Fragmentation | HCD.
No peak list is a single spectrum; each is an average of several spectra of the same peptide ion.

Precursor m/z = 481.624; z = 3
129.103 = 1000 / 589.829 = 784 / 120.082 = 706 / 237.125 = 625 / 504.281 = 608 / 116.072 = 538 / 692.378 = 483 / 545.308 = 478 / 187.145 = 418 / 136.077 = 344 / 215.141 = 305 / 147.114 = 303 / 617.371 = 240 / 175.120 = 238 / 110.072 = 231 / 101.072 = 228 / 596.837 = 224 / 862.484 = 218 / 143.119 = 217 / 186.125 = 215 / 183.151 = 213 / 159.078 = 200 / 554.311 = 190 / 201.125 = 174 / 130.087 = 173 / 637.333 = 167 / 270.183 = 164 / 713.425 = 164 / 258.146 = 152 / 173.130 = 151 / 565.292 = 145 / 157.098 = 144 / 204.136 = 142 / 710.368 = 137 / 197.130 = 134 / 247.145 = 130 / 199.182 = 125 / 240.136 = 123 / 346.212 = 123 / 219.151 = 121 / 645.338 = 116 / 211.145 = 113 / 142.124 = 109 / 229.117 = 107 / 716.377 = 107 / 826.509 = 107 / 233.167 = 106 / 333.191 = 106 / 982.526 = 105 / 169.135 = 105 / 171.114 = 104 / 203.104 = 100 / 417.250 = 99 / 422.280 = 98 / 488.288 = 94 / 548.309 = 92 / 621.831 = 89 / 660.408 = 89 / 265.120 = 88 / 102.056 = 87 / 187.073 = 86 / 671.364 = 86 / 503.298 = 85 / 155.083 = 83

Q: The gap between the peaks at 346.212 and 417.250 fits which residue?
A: They sit 71.038 apart, and that matches alanine (A) (residue mass 71.037).

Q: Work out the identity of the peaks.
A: 101.072 is immonium Q; 102.056 is immonium E; 129.103 is y1-H2O; 130.087 is y1-NH3; 147.114 is y1; 215.141 is a2; 258.146 is y2-NH3; 346.212 is y3; 417.250 is y4; 504.281 is y5; 617.371 is y6; 713.425 is b6; 826.509 is b7

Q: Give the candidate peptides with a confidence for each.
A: LEKLTQLISAAQK
Certainty: 99%

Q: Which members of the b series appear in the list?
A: b6 and b7.

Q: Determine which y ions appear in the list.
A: y1, y3, y4, y5 and y6.

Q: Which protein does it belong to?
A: ATP-dependent 6-phosphofructokinase isozyme 2 (pfkB, P06999), residues 146 to 158.

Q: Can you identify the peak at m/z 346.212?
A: What appears at m/z 346.212 is y3, namely the last 3 residues (AQK), charge 1+.